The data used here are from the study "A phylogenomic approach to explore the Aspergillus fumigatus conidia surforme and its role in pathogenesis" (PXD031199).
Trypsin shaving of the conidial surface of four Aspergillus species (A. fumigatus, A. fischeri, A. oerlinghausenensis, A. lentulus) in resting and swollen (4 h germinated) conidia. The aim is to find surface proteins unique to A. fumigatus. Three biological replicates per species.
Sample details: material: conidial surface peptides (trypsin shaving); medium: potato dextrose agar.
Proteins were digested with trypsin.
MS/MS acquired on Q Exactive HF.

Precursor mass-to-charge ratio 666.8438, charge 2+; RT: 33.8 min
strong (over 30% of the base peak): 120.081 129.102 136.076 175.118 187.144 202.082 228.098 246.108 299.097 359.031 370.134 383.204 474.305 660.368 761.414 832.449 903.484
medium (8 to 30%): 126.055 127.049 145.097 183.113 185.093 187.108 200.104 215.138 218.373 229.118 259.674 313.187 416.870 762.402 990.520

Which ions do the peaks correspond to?
175.12 = y1 +R; 474.31 = y4 +VSI; 660.37 = y6 +GE; 761.41 = y7 +T; 832.45 = y8 +A; 903.48 = y9 +A; 990.52 = y10 +S; 229.12 = b2 +ID

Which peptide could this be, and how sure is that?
{"IDNSAATGEVSIR": 0.99}